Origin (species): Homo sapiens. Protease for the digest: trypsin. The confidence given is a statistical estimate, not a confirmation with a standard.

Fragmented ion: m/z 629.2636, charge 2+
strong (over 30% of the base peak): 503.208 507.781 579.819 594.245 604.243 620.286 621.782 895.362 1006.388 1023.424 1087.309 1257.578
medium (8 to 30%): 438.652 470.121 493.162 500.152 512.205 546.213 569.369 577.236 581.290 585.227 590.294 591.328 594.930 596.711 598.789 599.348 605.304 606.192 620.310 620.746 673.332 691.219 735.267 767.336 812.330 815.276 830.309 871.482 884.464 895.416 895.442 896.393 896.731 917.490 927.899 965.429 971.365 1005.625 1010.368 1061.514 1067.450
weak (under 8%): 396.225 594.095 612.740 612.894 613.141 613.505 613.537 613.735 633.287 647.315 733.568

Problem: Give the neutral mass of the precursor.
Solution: The value is 1256.513 Da, the product of (m/z − 1.00728) and 2.

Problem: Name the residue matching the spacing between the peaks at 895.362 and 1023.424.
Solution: They sit 128.062 apart, and that matches glutamine (Q) (residue mass 128.059).

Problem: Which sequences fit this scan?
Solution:
1) AYQY[+79.9663]QEFTK (confidence 90%)
2) AYQYQEFT[+79.9663]K (confidence 5%)
These differ only in where the modification sits.

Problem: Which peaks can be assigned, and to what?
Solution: 895.362 (y6), 1023.424 (y7), 512.205 (y7++), 606.192 (b4), 1010.368 (b7), 1006.388 (y7-NH3), 503.208 (y7-H2O++), 585.227 (y8-NH3++), 620.746 (prec-NH3++), 500.152 (int QY[+79.9663]Q)

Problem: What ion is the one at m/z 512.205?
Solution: Assignment for m/z 512.205: y7++, i.e. the last 7 residues (QYQEFTK), charge 2+.